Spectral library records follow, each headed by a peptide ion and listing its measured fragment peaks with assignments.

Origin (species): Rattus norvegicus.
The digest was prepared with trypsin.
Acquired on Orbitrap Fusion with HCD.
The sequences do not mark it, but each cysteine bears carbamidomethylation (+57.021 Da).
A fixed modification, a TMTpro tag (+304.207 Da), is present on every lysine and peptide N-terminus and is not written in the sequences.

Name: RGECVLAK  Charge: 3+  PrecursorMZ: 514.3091
136.076 | 14; 173.497 | 12; 173.502 | 11; 175.119 | 33;
182.081 | 10; 222.157 | 11; 230.170 | 27; 233.180 | 15;
258.167 | 35; 272.164 | 33; 290.184 | 16; 293.113 | 15;
293.194 | 10; 305.215 | 21 = intact tag; 310.196 | 11; 323.225 | 63;
324.193 | 25 = b3++; 329.186 | 46; 331.209 | 63; 340.874 | 13;
349.872 | 20; 350.206 | 100; 358.704 | 15; 358.878 | 22;
363.697 | 65; 364.252 | 30; 364.553 | 18; 368.209 | 13;
373.885 | 43; 390.211 | 21; 399.215 | 18; 404.209 | 34 = b4++;
406.262 | 37; 439.746 | 51; 451.320 | 38 = y1; 453.743 | 22 = b5++;
496.288 | 24; 510.285 | 28 = b6++; 522.357 | 59 = y2; 545.804 | 18 = b7++;
554.809 | 10; 599.388 | 12; 618.857 | 15; 630.353 | 23 = b3-NH3;
635.442 | 25 = y3; 647.379 | 11 = b3; 682.381 | 11; 690.394 | 48;
692.399 | 59; 693.903 | 49; 790.383 | 21 = b4-NH3; 878.484 | 22 = a5;
906.480 | 11 = b5; 991.568 | 23 = a6; 1019.562 | 17 = b6; 1062.605 | 19 = a7;
1090.599 | 18 = b7; 1108.612 | 11; 1218.643 | 34; 1222.644 | 17;
1224.661 | 18; 1226.663 | 29; 1230.688 | 19; 1232.679 | 31
Probability: 99%

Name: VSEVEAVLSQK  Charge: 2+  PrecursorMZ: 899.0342
120.081 | 9; 173.497 | 9; 173.501 | 48; 175.119 | 10;
179.170 | 9; 212.103 | 12; 230.170 | 49; 232.177 | 13;
233.180 | 30; 248.194 | 7; 300.156 | 9 = int VEA; 305.215 | 75 = intact tag;
316.151 | 6 = int SEV; 376.288 | 48 = a1; 388.288 | 13; 404.283 | 100 = b1;
409.230 | 6; 451.320 | 62 = y1; 491.315 | 22 = b2; 516.230 | 10;
516.311 | 7; 561.368 | 8 = y2-H2O; 579.379 | 32 = y2; 592.363 | 16 = a3;
595.369 | 6; 602.346 | 7 = b3-H2O; 615.299 | 10; 620.358 | 66 = b3;
629.394 | 30; 648.399 | 7 = y3-H2O; 666.411 | 81 = y3; 691.432 | 8 = a4;
719.426 | 47 = b4; 742.479 | 33; 779.495 | 46 = y4; 848.469 | 49 = b5;
855.562 | 10; 878.563 | 12 = y5; 879.568 | 17; 911.506 | 7;
919.506 | 75 = b6; 949.600 | 13 = y6; 950.602 | 22; 982.544 | 13;
990.580 | 10 = a7; 1000.564 | 6 = b7-H2O; 1018.575 | 50 = b7; 1019.577 | 60 = b7 iso1;
1027.613 | 7; 1078.642 | 12 = y7; 1079.644 | 14 = y7 iso1; 1131.659 | 21 = b8;
1132.661 | 25 = b8 iso1; 1178.712 | 8; 1200.680 | 7 = b9-H2O; 1201.683 | 8 = b9-H2O iso1;
1219.694 | 10; 1311.297 | 6; 1394.791 | 17; 1493.856 | 7;
1636.926 | 15; 1637.925 | 22; 1640.937 | 11; 1641.938 | 19
Probability: 99%

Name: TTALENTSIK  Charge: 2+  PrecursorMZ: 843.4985
173.498 | 21; 173.503 | 6; 175.119 | 7; 230.170 | 52;
232.177 | 13; 233.180 | 21; 276.216 | 6; 305.214 | 47 = intact tag;
309.688 | 6; 323.225 | 6; 378.267 | 6 = a1; 388.288 | 10;
406.262 | 35 = b1; 420.241 | 15; 434.257 | 24; 450.316 | 6;
451.320 | 100 = y1; 499.295 | 10; 503.293 | 9; 507.309 | 22 = b2;
532.288 | 8; 533.325 | 11; 547.340 | 7; 550.352 | 8 = a3;
550.389 | 6; 564.404 | 17 = y2; 578.347 | 43 = b3; 588.366 | 6;
632.394 | 11; 646.362 | 6; 651.436 | 23 = y3; 678.446 | 9;
687.437 | 6; 691.431 | 30 = b4; 692.371 | 7; 752.483 | 18 = y4;
759.447 | 7; 811.482 | 11; 811.983 | 29; 820.473 | 27 = b5;
825.432 | 19; 834.989 | 8 = parent-NH3++; 866.525 | 15 = y5; 874.510 | 9;
934.516 | 24 = b6; 945.518 | 7; 995.568 | 18 = y6; 1035.563 | 12 = b7;
1055.511 | 12; 1073.572 | 7; 1104.587 | 11 = b8-H2O; 1108.650 | 6 = y7;
1122.594 | 12 = b8; 1172.650 | 8; 1217.668 | 7 = b9-H2O; 1280.737 | 6 = y9;
1381.789 | 8; 1467.839 | 8; 1510.847 | 7; 1512.847 | 6;
1524.853 | 11; 1525.853 | 23; 1528.863 | 15; 1530.870 | 20
Probability: 99%